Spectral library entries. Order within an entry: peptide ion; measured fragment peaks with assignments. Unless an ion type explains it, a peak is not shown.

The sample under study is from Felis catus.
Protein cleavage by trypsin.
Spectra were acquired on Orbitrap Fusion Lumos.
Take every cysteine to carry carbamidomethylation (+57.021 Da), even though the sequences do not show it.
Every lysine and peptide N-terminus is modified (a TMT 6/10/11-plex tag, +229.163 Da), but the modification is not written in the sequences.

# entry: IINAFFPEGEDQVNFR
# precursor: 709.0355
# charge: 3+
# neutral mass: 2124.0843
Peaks
102.05,43 "immonium E"
120.08,1000 "immonium F"
175.12,96 "y1"
199.11,128 "internal PE-CO"
227.10,148 "internal PE"
230.17,220 "cleaved tag"
244.09,40 "internal DQ"
284.12,45 "internal PEG"
315.26,71 "a1"
322.19,45 "y2"
343.25,196 "b1"
436.23,88 "y3"
456.34,152 "b2"
528.19,56 "internal PEGED"
535.30,80 "y4"
570.38,440 "b3"
595.78,121 "y10(2+)"
613.42,168 "a4"
641.42,842 "b4"
646.33,42 "y5-NH3"
663.36,257 "y5"
760.49,249 "a5"
778.38,149 "y6"
788.49,706 "b5"
907.43,74 "y7"
907.56,94 "a6"
935.55,230 "b6"
964.45,474 "y8"
1075.48,44 "y9-H2O"
1093.49,251 "y9"
1172.53,49 "y10-H2O"
1190.54,601 "y10"
1337.61,39 "y11"
Estimated confidence: near certain

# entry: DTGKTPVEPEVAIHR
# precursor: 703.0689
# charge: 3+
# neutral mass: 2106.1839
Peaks
110.07,280 "immonium H"
175.12,417 "y1"
230.17,948 "cleaved tag"
295.15,151 "y2-NH3"
481.29,258 "b5(2+)"
579.35,351 "b7(2+)"
643.87,1000 "b8(2+)"
697.06,320 "p-H2O(3+)"
756.92,463 "b10(2+)"
806.45,280 "b11(2+)"
821.46,707 "y7"
841.97,503 "b12(2+)"
882.00,195 "y14(2+)"
950.50,332 "y8"
967.04,155 "b14(2+)"
1146.62,476 "y10"
Estimated confidence: near certain